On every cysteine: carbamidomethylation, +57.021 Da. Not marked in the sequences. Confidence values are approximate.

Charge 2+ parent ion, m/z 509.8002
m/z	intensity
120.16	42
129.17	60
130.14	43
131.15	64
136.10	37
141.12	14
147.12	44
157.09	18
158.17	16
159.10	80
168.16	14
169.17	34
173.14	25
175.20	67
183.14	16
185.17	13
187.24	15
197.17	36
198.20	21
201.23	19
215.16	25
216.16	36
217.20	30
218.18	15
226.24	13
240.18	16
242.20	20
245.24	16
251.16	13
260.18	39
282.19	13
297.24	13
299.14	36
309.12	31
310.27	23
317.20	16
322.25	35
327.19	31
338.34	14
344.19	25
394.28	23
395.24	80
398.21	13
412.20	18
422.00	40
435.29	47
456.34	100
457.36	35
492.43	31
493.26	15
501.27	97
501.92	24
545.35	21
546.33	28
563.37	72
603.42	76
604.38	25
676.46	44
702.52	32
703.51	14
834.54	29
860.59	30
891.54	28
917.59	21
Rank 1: TGGTVFPVIK 0.99
Calculated mass: 1017.5859 Da | Precursor error: -0.0 ppm | Explained intensity: 43% | Backbone bonds with an ion: 8 of 9 | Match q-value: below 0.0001 | Protein: Citrate/succinate antiporter (citT, P0AE75) | Location: 163-172 | Organism: Escherichia coli | Precursor neutral mass: 1017.586 Da | Residues whose order the peaks leave open: P7-V8
Annotation:
120.16	42	imm(F)
129.17	60	y1-H2O
130.14	43	unassigned
131.15	64	a2
136.10	37	unassigned
141.12	14	b2-H2O
147.12	44	y1
157.09	18	unassigned
158.17	16	unassigned
159.10	80	b2
168.16	14	unassigned
169.17	34	unassigned
173.14	25	unassigned
175.20	67	unassigned
183.14	16	unassigned
185.17	13	unassigned
187.24	15	unassigned
197.17	36	unassigned
198.20	21	unassigned
201.23	19	unassigned
215.16	25	unassigned
216.16	36	b3
217.20	30	unassigned
218.18	15	unassigned
226.24	13	unassigned
240.18	16	unassigned
242.20	20	y2-H2O
245.24	16	unassigned
251.16	13	unassigned
260.18	39	y2
282.19	13	unassigned
297.24	13	unassigned
299.14	36	b4-H2O
309.12	31	unassigned
310.27	23	unassigned
317.20	16	b4
322.25	35	unassigned
327.19	31	unassigned
338.34	14	unassigned
344.19	25	unassigned
394.28	23	unassigned
395.24	80	unassigned
398.21	13	b5-H2O
412.20	18	unassigned
422.00	40	unassigned
435.29	47	unassigned
456.34	100	y4
457.36	35	y4 iso1
492.43	31	unassigned
493.26	15	unassigned
501.27	97	unassigned
501.92	24	unassigned
545.35	21	b6-H2O
546.33	28	unassigned
563.37	72	b6
603.42	76	y5
604.38	25	y5 iso1
676.46	44	unassigned
702.52	32	y6
703.51	14	y6 iso1
834.54	29	unassigned
860.59	30	y8
891.54	28	unassigned
917.59	21	y9

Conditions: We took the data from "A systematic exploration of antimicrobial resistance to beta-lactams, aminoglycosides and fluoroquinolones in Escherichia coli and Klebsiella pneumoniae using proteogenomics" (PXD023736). This sample is of Escherichia coli origin. Digestion: trypsin. MS instrument: Orbitrap Fusion Lumos | fragmentation: HCD. MS2 resolution: low (0.5 m/z tolerance).